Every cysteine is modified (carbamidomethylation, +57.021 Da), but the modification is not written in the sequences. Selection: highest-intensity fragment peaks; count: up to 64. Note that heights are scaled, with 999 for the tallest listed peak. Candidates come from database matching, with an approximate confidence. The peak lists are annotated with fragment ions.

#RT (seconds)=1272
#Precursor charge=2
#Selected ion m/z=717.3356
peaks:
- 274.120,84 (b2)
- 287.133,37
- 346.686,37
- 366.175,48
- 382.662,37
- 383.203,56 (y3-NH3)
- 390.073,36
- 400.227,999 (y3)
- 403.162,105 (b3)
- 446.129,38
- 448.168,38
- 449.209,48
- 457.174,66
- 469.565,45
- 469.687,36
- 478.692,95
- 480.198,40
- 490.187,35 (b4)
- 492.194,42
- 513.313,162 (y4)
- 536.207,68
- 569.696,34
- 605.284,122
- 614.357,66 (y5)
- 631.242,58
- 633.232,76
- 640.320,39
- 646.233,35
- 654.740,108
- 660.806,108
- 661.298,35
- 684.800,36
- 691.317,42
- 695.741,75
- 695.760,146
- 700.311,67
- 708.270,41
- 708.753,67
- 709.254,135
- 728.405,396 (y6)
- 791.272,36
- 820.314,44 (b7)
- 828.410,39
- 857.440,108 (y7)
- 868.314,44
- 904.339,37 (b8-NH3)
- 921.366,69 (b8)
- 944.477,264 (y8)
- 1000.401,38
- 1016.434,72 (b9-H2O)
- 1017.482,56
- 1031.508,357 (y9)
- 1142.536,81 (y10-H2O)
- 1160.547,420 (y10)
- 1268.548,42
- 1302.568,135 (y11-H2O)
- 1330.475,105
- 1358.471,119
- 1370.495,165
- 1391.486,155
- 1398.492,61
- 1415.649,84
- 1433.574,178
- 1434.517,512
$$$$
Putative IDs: {"LCESSENTIPQR": "firm, 99%"}
Monoisotopic mass: 1432.6616 Da
From protein: Hepatocyte growth factor (hgfb, A0A8C7VEH1)
Residues: 449-460
Measured neutral mass: 1432.657 Da
Order not fixed by the main ion series: L1-C2, P10-R12

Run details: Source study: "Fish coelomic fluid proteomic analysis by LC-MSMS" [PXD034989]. Cleaved with trypsin. The instrument in this experiment was timsTOF Pro.